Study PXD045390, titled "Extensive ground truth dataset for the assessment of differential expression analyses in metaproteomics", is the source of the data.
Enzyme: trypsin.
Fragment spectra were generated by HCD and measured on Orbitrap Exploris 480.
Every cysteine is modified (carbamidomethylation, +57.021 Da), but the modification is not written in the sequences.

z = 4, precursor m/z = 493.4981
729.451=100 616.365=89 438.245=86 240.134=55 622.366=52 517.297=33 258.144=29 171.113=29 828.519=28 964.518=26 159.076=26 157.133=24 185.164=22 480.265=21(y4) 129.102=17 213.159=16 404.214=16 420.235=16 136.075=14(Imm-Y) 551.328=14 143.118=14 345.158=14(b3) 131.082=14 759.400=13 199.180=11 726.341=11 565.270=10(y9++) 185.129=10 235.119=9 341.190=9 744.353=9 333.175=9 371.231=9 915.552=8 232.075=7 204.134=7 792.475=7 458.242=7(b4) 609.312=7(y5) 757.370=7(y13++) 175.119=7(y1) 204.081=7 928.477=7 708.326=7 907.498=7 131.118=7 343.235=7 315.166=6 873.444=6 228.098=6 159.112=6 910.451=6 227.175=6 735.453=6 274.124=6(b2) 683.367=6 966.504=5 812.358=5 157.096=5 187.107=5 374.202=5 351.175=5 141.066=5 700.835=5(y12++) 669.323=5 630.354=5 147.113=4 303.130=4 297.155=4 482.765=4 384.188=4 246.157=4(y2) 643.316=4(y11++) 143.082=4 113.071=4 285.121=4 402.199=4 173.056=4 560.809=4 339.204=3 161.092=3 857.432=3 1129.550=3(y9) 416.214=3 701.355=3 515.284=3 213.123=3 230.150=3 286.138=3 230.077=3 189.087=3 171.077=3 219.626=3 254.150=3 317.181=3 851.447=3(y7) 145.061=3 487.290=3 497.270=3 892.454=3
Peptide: ICAILDGVYDNKEPHAR
Confidence in the match: 90%
Modifications: only the fixed ones | Molecular formula: C85H135N25O27S | Calculated mass: 1969.9680 Da | Mass error: -2.4 ppm | Explained intensity: 10% | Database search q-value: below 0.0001 | Neutral mass: 1969.963 Da
Probable second peptide in the scan: ASVIVLAGEK (2+), giving 147.113 y1, 159.076 b2, 258.144 b3, 333.175 y3, 371.231 b4, 404.214 y4, 517.297 y5, 616.365 y6, 729.451 y7, 828.519 y8, 915.552 y9